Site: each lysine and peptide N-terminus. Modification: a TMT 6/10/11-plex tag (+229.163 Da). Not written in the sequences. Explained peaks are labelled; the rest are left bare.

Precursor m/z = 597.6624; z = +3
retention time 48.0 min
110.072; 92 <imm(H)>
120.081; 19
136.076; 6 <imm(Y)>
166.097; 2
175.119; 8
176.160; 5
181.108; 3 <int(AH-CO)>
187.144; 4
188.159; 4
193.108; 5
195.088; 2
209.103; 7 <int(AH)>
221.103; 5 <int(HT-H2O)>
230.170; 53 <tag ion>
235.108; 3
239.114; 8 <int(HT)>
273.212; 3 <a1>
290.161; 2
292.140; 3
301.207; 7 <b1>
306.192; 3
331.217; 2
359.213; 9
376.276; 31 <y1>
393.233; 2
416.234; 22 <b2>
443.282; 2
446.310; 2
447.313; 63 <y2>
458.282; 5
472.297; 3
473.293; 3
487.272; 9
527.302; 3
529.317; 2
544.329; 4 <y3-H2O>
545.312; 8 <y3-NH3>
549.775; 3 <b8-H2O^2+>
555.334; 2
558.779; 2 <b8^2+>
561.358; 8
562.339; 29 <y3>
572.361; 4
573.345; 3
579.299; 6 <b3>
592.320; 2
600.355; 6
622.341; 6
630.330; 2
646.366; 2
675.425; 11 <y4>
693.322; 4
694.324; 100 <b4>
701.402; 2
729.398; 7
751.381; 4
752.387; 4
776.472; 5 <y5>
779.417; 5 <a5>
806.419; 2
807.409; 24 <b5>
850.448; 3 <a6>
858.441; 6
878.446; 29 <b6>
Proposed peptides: {"ADYDIAHTLDAK": "firm"}
Modifications: only the fixed ones | Elemental formula: C74[13C]8H129N17[15N]2O25 | Error: +2.1 ppm | Matched intensity: 76% | Bonds covered: 11 of 11 | From protein: Protein disulfide-isomerase (KIW84_052612, A0A9D4WP68) | Neutral mass: 1789.965 Da | Residues whose order the peaks leave open: none

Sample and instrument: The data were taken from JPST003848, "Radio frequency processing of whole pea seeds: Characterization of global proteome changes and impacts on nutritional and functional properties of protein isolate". Derived from Lathyrus oleraceus subsp. oleraceus. Sample details: material: seed protein isolate. The protein sample was treated with trypsin for digestion. Spectra from Q Exactive, fragmentation method HCD.